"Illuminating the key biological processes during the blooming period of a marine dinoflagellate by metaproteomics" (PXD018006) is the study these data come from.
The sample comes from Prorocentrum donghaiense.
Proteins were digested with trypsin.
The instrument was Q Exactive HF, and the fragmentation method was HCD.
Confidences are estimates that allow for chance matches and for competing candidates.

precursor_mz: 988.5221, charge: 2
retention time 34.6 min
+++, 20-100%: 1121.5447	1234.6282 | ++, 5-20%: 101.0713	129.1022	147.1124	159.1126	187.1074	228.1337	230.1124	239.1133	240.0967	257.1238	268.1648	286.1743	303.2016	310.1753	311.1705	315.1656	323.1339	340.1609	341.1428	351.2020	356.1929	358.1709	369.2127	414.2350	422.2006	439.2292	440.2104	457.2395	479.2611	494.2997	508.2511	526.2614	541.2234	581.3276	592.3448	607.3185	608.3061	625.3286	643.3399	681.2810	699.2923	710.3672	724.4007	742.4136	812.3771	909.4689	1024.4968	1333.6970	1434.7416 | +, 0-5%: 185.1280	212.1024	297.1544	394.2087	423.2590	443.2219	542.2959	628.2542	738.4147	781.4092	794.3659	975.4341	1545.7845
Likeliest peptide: VSVQQTVIPDQAESAIYK
Confidence: 99%
Modified residues: none; Formula: C87H142N22O30; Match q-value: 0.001; Precursor neutral mass: 1975.030 Da
Annotation:
101.0713  Q immonium
129.1022  y_1-H2O
147.1124  y_1
159.1126  a_2
185.1280  internal AI
187.1074  b_2
212.1024  internal QT-H2O
228.1337  internal VQ
230.1124  internal QT
257.1238  internal QQ
268.1648  b_3-H2O
286.1743  b_3
297.1544  internal SVQ-H2O
310.1753  y_2
315.1656  internal SVQ
340.1609  internal QQT-H2O
341.1428  internal PDQ
356.1929  internal VQQ
358.1709  internal QQT
414.2350  b_4
423.2590  y_3
443.2219  internal SVQQ
457.2395  internal VQQT
494.2997  y_4
541.2234  internal PDQAE
542.2959  b_5
581.3276  y_5
625.3286  b_6-H2O
628.2542  internal PDQAES
643.3399  b_6
710.3672  y_6
724.4007  b_7-H2O
742.4136  b_7
781.4092  y_7
909.4689  y_8
1024.4968  y_9
1121.5447  y_10
1234.6282  y_11
1333.6970  y_12
1434.7416  y_13
1545.7845  y_14-NH3